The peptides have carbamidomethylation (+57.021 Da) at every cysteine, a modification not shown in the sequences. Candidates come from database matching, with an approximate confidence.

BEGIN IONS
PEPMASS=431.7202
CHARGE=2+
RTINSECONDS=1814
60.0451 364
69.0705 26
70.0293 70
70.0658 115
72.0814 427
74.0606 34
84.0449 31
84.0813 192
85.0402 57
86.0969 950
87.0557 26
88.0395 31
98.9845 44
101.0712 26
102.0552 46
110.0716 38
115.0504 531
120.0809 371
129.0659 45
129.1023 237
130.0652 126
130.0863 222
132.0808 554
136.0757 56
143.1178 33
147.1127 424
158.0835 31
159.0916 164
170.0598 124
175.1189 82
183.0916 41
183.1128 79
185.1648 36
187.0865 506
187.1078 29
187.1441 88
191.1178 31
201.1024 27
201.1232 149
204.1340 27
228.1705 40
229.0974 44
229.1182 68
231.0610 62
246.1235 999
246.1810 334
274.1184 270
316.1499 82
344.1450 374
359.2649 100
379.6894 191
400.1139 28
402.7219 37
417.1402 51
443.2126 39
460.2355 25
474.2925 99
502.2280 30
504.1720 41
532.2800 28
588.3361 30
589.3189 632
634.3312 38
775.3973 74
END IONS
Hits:
  SWDDIVK 99%
Modified residues: none; Formula: C39H59N9O13; Monoisotopic mass: 861.4232 Da; Precursor error: +3.0 ppm; Matched intensity: 64%; Bonds covered: 6 of 6; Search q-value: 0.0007; Source protein: 4-hydroxy-3-methylbut-2-enyl diphosphate reductase (ispH, A3DDC0); Measured neutral mass: 861.426 Da
Fragment assignments: a1 (60.0451); immonium V (72.0814); immonium K-NH3 (84.0813); immonium L/I (86.0969); immonium D (88.0395); y1-H2O (129.1023); y1-NH3 (130.0863); y1 (147.1127); immonium W (159.0916); int(DI-CO) (201.1232); y2-H2O (228.1705); int(DI) (229.1182); int(DD) (231.0610); a2 (246.1235); y2 (246.1810); b2 (274.1184); int(DDI) (344.1450); y3 (359.2649); y6-NH3++ (379.6894); int(WDD) (417.1402); int(DDIV) (443.2126); y4 (474.2925); b4 (504.1720); y5 (589.3189); y6 (775.3973)

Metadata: Digested with trypsin. Instrument: Q Exactive (fragmentation by HCD).